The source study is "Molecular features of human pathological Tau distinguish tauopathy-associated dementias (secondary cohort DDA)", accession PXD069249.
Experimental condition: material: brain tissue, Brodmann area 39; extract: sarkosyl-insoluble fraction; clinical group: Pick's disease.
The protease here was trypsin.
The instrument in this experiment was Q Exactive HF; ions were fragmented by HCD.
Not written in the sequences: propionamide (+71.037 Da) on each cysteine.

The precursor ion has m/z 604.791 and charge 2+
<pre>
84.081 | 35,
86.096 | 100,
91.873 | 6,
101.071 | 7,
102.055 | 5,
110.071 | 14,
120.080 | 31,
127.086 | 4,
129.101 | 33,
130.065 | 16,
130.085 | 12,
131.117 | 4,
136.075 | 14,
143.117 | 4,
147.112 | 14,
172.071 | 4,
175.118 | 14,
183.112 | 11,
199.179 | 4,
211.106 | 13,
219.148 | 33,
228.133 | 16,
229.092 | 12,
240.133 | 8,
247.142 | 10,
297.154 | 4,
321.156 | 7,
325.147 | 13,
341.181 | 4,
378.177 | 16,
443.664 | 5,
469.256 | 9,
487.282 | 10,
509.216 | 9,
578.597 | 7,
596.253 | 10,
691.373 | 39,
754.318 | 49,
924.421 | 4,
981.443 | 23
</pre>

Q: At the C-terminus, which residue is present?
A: Lysine, written K.

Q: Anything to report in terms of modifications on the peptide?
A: No modifications to list.

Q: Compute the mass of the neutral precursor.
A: 1207.567 Da, obtained as 2 × (m/z − 1.00728).

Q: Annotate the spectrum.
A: 147.112 [y1 +K], 321.156 [y2 +C], 378.177 [y3 +G], 509.216 [y4 +M], 596.253 [y5 +S], 754.318 [y7 +GT], 924.421 [y9 +GL], 981.443 [y10 +G], 228.133 [b2 +LN], 129.101 [y1-H2O], 130.085 [y1-NH3], 211.106 [b2-NH3], 325.147 [b4-NH3], 172.071 [NG internal], 229.092 [NGG internal], 84.081 [imm. K-NH3], 86.096 [imm. L/I]

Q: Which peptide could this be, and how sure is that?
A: LNGGLGTSMGCK (confidence 0.99)

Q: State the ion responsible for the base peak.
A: Peak at m/z 86.096, assigned imm. L/I: the immonium ion of leucine or isoleucine.

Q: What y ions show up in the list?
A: y1, y2, y3, y4, y5, y7, y9 and y10.

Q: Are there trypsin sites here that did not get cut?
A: It has none.